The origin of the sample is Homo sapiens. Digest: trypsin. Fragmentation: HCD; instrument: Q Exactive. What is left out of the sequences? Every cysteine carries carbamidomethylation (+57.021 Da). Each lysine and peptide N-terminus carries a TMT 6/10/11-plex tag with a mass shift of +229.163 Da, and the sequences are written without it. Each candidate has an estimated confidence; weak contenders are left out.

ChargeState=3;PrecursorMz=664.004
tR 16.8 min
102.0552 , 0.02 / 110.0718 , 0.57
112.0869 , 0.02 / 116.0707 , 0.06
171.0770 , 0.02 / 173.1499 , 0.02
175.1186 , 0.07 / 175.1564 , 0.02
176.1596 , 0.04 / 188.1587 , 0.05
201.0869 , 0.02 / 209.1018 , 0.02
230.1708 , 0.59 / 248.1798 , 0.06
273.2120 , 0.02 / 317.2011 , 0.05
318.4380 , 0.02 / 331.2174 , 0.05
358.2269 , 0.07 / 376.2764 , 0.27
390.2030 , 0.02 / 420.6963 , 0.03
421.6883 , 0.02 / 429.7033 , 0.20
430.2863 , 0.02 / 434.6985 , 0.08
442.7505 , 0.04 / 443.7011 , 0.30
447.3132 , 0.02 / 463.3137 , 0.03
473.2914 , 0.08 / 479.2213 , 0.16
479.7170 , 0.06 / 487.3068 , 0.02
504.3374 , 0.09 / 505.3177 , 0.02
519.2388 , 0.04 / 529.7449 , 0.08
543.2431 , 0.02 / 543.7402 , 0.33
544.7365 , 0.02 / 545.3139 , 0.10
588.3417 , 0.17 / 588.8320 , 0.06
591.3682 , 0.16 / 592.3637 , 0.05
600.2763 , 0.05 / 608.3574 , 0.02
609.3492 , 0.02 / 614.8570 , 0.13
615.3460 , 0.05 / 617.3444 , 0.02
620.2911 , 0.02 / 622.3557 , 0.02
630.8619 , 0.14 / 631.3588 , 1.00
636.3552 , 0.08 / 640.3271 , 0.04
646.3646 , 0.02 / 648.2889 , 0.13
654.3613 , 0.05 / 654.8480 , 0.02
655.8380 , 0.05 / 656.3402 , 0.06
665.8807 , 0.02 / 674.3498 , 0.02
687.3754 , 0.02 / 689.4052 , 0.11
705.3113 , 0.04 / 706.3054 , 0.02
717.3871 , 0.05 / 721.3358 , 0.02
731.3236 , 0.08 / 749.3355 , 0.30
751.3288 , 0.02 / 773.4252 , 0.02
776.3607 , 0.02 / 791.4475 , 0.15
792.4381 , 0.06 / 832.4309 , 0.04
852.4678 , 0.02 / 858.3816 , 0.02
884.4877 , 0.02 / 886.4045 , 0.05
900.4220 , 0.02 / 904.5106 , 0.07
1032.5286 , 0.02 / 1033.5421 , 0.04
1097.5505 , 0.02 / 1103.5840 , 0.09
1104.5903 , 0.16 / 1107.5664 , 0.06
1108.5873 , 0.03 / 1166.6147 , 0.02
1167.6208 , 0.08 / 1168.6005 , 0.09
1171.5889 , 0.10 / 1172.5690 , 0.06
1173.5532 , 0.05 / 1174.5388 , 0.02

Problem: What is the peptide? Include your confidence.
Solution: CEETHAELEASQK
Confidence: 0.99
Alternatives: n/a

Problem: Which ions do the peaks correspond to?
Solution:
immonium E 102.0552
immonium H 110.0718
intact tag 230.1708
y(1) 376.2764
b(1) 390.2030
b(5)-H2O 2+ 434.6985
b(5) 2+ 443.7011
b(6) 2+ 479.2213
y(2)-NH3 487.3068
y(2) 504.3374
b(2) 519.2388
b(7) 2+ 543.7402
y(3) 591.3682
b(8) 2+ 600.2763
a(3) 620.2911
b(3) 648.2889
a(4) 721.3358
b(4)-H2O 731.3236
b(4) 749.3355
y(5)-H2O 773.4252
y(5) 791.4475
b(5) 886.4045

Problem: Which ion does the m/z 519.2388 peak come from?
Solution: Ion b(2) is the peak at m/z 519.2388: the first 2 residues (CE), charge 1+.

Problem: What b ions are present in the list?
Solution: b1, b2, b3, b4, b5, b6, b7 and b8.

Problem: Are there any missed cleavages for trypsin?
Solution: It has none.